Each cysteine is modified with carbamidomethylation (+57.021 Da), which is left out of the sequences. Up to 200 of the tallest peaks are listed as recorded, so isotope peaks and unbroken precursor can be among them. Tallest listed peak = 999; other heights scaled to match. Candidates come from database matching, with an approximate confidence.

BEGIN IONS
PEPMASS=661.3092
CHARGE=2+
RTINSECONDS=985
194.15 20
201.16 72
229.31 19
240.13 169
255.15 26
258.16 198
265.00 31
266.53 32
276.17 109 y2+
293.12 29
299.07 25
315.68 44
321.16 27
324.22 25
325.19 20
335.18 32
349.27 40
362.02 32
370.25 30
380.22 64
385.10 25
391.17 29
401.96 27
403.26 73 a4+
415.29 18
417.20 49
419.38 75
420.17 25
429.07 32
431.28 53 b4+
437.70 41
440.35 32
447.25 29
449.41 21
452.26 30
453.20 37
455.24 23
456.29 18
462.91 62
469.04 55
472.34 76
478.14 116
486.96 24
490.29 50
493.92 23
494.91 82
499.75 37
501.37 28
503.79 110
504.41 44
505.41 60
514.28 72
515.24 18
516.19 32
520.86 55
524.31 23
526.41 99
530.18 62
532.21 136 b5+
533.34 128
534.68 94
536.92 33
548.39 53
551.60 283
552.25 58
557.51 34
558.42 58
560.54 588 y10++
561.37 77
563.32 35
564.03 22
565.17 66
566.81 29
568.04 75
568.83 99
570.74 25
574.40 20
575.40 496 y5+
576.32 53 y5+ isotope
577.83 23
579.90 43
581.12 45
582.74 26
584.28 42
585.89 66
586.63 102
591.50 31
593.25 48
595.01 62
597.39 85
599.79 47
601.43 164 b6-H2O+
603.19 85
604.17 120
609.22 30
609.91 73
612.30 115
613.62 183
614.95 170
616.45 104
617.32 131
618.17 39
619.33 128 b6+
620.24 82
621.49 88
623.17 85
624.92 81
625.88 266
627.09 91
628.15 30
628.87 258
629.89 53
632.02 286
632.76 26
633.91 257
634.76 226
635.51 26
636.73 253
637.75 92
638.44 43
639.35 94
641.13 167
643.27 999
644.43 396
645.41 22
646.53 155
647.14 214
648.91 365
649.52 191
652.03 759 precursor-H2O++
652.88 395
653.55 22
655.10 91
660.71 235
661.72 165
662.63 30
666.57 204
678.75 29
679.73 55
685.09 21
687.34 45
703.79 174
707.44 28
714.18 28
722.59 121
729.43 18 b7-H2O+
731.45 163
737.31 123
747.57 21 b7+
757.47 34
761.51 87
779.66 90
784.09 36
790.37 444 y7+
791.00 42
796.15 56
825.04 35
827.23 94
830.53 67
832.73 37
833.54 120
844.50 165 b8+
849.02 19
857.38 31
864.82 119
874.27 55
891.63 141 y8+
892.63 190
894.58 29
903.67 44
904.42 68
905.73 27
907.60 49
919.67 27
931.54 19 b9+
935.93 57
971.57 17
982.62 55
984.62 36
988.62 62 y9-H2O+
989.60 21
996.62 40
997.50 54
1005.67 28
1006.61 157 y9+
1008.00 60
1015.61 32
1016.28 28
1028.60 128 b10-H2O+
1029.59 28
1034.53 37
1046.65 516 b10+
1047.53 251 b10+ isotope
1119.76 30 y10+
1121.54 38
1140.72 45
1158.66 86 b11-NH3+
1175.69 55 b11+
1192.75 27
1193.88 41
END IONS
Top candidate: SDLDTSKPSDEK (near certain)
Modified residues: none; Elemental formula: C53H88N14O25; Monoisotopic mass: 1320.6045 Da; Error: -0.5 ppm; Backbone bonds with an ion: 10 of 11; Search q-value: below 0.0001; Precursor neutral mass: 1320.604 Da

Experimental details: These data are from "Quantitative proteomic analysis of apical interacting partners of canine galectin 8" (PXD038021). Sample: Canis lupus familiaris. Sample conditions: treatment: GST-galectin 8 pull-down; extract: apical biotinylation and two-step affinity purification. Digestion protease: trypsin. Peptides were fragmented with CID and the spectra were recorded on LTQ Orbitrap Elite. MS2 resolution: low (0.5 m/z tolerance).